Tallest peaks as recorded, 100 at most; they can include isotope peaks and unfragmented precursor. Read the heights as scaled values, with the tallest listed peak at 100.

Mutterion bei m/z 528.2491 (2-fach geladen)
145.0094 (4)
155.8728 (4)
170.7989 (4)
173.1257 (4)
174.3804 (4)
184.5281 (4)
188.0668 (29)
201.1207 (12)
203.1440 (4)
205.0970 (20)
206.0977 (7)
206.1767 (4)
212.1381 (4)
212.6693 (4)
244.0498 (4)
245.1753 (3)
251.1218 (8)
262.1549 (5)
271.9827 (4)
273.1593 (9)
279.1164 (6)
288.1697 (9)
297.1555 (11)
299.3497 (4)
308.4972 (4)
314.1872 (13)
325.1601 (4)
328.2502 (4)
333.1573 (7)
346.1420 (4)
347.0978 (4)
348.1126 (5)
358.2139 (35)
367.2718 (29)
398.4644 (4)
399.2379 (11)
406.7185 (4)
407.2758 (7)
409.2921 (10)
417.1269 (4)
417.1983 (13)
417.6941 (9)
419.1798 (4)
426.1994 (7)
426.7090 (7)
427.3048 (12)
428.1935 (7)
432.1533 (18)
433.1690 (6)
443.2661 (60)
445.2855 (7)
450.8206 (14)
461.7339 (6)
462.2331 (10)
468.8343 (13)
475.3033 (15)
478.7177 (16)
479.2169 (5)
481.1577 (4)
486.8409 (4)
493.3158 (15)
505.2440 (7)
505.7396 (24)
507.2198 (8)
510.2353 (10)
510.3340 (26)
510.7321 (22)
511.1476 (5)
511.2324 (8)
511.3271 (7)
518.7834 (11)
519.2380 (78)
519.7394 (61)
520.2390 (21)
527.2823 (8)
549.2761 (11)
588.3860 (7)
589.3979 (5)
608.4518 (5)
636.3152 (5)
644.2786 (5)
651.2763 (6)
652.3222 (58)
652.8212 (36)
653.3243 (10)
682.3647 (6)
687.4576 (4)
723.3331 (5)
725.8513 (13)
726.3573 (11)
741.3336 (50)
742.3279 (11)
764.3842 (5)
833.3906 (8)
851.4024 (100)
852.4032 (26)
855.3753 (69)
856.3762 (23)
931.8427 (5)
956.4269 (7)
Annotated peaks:
y1 +W 205.0970
y2 +Q 333.1573
y4 +SS 507.2198
y5 +H 644.2786
y6 +P 741.3336
y7 +N 855.3753
y7²⁺ 428.1935
y8 +T 956.4269
y8²⁺ 478.7177
b2 +VT 201.1207
b5 +NPH 549.2761
b6 +S 636.3152
b7 +S 723.3331
b8 +Q 851.4024
b8²⁺ 426.1994
y7-H2O²⁺ 419.1798
b3-H2O 297.1555
b8-H2O 833.3906
b8-H2O²⁺ 417.1983
b8-NH3²⁺ 417.6941
a2 173.1257
parent-H2O²⁺ 519.2380
y8²⁺ M+1 479.2169
parent-H2O²⁺ M+1 519.7394
parent-H2O²⁺ M+2 520.2390
b8 M+1 852.4032
y7 M+1 856.3762
Possible peptides: {"VTNPHSSQW": "very high"}
Mods: none; Molecular formula: C46H66N14O15; Precursor mass error: +0.4 ppm; Share of listed intensity explained: 44%; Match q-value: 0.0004; Protein's organism: Homo sapiens

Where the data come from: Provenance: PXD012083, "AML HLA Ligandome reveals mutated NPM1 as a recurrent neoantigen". Species sampled: Homo sapiens. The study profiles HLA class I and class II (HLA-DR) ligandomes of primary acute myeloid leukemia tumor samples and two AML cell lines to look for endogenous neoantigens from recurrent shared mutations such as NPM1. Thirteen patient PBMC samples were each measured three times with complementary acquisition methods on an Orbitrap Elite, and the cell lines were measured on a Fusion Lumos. Conditions of this sample: material: peripheral blood mononuclear cells; clinical group: acute myeloid leukemia; extract: HLA-bound peptides (immunoprecipitation). The peptides went into the measurement without being digested by a protease. These are CID spectra.